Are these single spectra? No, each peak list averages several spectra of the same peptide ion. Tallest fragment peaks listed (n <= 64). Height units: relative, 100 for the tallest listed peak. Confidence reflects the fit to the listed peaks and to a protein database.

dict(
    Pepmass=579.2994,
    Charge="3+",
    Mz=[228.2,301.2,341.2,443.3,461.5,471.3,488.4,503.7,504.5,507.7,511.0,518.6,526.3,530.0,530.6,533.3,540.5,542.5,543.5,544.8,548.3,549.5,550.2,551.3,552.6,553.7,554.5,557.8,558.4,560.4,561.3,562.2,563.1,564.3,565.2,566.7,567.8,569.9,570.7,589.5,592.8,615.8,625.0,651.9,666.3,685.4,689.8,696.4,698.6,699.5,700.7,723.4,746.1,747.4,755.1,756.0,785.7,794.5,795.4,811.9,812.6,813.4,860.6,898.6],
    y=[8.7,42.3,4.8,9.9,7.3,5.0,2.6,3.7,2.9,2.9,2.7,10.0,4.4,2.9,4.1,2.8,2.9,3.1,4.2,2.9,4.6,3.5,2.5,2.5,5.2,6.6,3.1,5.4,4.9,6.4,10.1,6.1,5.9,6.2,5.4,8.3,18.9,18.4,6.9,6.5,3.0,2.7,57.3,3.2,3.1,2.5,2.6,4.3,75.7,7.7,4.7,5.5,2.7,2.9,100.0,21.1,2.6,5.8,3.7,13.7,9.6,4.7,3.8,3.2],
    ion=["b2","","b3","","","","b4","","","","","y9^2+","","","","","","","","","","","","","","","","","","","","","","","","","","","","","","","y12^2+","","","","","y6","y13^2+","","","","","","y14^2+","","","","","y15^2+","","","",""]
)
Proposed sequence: LNLFAAAHDSGVM[+15.9949]VFK
Conf.: 0.99
Modifications: oxidation on M13
Chemical formula: C79H122N20O22S
Cleavages seen: 6 of 15
Species: Schizosaccharomyces pombe
Residues whose order the peaks leave open: H8-S10, G11-K16

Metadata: The analysed material came from Schizosaccharomyces pombe. The peptide ions were fragmented by CID. Expect fragment mass errors of up to 0.5 m/z.